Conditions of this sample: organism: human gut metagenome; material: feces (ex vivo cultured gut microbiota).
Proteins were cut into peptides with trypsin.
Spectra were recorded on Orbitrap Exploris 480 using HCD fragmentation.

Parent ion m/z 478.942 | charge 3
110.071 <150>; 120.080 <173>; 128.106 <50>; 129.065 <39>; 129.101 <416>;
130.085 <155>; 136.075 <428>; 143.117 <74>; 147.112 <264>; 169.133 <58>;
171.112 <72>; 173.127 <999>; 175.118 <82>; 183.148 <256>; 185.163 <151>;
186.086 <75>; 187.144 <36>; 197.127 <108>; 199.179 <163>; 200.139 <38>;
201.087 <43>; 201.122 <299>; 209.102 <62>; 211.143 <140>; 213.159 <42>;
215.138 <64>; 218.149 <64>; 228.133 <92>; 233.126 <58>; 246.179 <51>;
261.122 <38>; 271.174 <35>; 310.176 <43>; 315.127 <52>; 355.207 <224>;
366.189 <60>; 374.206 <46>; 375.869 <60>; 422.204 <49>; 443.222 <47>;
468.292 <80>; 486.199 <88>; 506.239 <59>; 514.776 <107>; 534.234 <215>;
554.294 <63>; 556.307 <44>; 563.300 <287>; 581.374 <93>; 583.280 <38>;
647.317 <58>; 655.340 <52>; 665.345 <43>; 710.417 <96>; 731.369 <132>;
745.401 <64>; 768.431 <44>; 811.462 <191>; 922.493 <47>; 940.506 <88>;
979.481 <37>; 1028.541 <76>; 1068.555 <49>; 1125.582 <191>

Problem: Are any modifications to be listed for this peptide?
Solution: None.

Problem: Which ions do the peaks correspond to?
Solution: 110.071 immonium H, 129.101 y(1)-H2O, 130.085 y(1)-NH3, 136.075 immonium Y, 147.112 y(1), 169.133 a(2), 197.127 b(2), 374.206 internal PYI, 375.869 y(10)^3, 514.776 y(9)^2, 554.294 y(5), 563.300 y(10)^2, 655.340 y(6), 768.431 y(7), 1028.541 y(9), 1125.582 y(10)

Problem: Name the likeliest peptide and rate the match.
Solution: VPLPPYITHAAQK (high, 95%)